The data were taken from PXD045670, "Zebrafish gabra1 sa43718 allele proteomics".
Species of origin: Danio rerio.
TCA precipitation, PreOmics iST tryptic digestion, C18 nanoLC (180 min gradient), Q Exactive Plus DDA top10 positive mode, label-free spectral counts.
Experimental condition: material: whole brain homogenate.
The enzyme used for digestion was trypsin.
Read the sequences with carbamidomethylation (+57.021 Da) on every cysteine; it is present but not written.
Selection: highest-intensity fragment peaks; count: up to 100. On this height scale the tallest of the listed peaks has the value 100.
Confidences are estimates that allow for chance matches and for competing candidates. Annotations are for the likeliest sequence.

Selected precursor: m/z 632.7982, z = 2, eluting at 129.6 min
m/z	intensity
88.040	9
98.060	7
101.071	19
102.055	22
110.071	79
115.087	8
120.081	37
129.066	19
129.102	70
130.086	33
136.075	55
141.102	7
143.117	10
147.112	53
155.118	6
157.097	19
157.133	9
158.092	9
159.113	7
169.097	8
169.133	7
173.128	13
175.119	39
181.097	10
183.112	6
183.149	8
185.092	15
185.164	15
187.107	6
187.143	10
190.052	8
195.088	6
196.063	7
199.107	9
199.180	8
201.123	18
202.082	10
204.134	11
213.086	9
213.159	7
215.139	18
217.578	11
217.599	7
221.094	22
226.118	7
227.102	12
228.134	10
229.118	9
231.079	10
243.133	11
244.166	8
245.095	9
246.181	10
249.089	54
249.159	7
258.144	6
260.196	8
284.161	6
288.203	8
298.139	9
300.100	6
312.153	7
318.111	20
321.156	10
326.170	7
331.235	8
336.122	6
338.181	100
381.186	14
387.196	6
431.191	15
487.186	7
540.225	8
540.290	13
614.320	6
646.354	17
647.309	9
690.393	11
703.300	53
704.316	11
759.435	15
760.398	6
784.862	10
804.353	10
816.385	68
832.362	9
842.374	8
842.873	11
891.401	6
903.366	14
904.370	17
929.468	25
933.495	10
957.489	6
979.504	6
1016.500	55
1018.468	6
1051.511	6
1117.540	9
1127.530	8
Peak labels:
- 88.040: D immonium
- 136.075: Y immonium
- 158.092: y(1)-NH3
- 175.119: y(1)
- 185.092: b(2)-CH4SO
- 221.094: a(2)
- 231.079: b(2)-H2O
- 249.089: b(2)
- 318.111: b(3)-H2O
- 321.156: y(2)-NH3
- 336.122: b(3)
- 338.181: y(2)
- 431.191: b(4)-H2O
- 703.300: y(5)
- 816.385: y(6)
- 929.468: y(7)
- 1016.500: y(8)
- 1117.540: y(9)
Top candidate: M(+15.99)TSIIYSDYR
Chance of being right: 99%
Formula: C55H85N13O19S
Precursor mass error: +1.0 ppm
Bond coverage: 7 of 9
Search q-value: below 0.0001
From protein: Golgi apparatus protein 1 (glg1a, A0A8M1PU45)
Protein positions: 188-197
Taxon: Danio rerio
Observed mass: 1263.582 Da